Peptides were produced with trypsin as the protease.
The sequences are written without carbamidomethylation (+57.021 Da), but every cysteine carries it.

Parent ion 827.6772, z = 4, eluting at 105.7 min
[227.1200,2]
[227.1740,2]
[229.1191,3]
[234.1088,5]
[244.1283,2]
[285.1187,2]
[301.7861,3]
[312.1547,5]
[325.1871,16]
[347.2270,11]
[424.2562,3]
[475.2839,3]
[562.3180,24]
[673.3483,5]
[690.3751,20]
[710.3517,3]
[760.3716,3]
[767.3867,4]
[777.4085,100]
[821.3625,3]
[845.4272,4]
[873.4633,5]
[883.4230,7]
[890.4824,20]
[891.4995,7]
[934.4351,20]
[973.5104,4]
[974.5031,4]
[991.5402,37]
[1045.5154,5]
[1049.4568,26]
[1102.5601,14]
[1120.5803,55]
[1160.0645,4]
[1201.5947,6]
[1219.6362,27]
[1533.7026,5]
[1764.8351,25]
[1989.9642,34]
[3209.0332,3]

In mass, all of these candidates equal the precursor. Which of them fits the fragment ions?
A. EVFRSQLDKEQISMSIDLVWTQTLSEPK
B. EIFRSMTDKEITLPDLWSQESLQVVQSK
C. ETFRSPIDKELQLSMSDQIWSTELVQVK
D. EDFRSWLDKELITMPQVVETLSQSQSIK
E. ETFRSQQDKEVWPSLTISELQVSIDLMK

Selected: D, EDFRSWLDKELITMPQVVETLSQSQSIK.

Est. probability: 99%
Peak labels: {"227.1740": "int. LI", "229.1191": "int. LD", "244.1283": "int. DK", "325.1871": "int. PQV", "347.2270": "y3", "424.2562": "int. PQVV", "475.2839": "y4", "562.3180": "y5", "673.3483": "y6-NH3", "690.3751": "y6", "710.3517": "b11(2+)", "760.3716": "y7-NH3", "777.4085": "y7", "821.3625": "b6", "873.4633": "y8-NH3", "890.4824": "y8", "934.4351": "b7", "974.5031": "y9-NH3", "991.5402": "y9", "1049.4568": "b8", "1102.5601": "y10-H2O", "1120.5803": "y10", "1219.6362": "y11", "1764.8351": "b14", "1989.9642": "b16"}